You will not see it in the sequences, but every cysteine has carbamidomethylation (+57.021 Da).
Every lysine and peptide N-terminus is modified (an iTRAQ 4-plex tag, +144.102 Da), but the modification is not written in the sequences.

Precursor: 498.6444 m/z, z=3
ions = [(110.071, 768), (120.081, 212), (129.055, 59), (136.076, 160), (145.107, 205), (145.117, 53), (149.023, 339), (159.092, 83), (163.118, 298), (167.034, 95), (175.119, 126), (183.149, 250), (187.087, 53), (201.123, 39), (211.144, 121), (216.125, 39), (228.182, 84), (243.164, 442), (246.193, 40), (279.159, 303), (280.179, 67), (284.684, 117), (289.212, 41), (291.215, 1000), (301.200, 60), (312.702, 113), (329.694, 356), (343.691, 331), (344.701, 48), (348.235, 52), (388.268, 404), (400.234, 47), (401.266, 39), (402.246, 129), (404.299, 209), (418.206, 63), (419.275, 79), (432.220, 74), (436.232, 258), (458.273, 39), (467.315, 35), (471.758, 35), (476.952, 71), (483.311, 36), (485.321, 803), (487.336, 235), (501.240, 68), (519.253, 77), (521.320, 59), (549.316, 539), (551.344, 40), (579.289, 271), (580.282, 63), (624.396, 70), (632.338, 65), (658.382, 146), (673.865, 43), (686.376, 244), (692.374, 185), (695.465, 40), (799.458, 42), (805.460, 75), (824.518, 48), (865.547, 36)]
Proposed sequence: YQIHIPLPPK (prob. 90%)
PTMs: only the fixed ones; Chemical formula: C67[13C]6H116N16[15N]2O15; Theoretical neutral mass: 1492.9010 Da; Share of listed intensity explained: 54%; From protein: 26S proteasome regulatory subunit 7 (PSMC2, P35998); Residues: 147-156; Taxon: Homo sapiens; Order not shown by the fragments: Y1-Q2, P6-L7
Peak identities: [(110.071, "imm(H)"), (136.076, "imm(Y)"), (183.149, "internal IP-CO"), (211.144, "internal IP"), (243.164, "y3²⁺"), (280.179, "a1"), (291.215, "y1"), (343.691, "b4²⁺"), (348.235, "y5²⁺"), (388.268, "y2"), (400.234, "b5²⁺"), (436.232, "b2"), (485.321, "y3"), (521.320, "a3"), (549.316, "b3"), (658.382, "a4"), (686.376, "b4"), (799.458, "b5")]

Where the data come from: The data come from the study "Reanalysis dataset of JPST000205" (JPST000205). Sample from Homo sapiens. The sample: strain: HCT116; material: cells; health: colorectal cancer; itraq mix: metastatic clone (116, 117) vs non-metastatic parent clone (114, 115). Digested with trypsin. For these measurements the instrument was LTQ Orbitrap Velos.